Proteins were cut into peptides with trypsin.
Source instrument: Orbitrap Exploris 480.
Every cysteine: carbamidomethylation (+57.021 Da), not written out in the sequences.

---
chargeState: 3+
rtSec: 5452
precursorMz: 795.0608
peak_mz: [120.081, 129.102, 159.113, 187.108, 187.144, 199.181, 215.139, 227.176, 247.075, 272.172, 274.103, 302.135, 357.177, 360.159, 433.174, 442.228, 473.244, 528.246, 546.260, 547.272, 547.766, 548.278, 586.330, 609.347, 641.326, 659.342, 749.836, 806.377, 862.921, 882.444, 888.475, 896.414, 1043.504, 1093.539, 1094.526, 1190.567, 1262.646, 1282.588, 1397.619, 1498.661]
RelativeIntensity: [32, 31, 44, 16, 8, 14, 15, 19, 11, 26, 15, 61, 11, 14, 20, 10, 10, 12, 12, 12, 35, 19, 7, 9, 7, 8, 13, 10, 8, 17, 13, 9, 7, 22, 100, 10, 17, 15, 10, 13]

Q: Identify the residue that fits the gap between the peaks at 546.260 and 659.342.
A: Observed 113.082, residue mass 113.084, matched to leucine or isoleucine (L/I).

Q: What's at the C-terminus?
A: Arginine, written R.

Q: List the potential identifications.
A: SVDMIILLTDGMPN(+0.98)SGESHLPR
Posterior probability: 98%

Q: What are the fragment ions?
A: 159.113: a2, 187.108: b2, 187.144: int. LT-28, 199.181: int. II-28, 215.139: int. LT, 227.176: int. II, 247.075: int. DM, 272.172: y2, 274.103: int. TDG, 302.135: b3, 360.159: int. DMI, 433.174: b4, 473.244: int. DMII, 528.246: b5-18, 546.260: b5, 547.766: y10^2, 609.347: y5, 659.342: b6, 749.836: y14^2, 806.377: y15^2, 862.921: y16^2, 882.444: y8, 1094.526: y10, 1282.588: y12, 1397.619: y13, 1498.661: y14

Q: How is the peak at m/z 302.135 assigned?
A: Ion b3 is the peak at m/z 302.135: the first 3 residues (SVD), charge 1+.

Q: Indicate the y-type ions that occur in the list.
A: y2, y5, y8, y10, y12, y13, y14, y15 and y16.

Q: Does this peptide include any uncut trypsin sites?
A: There are none.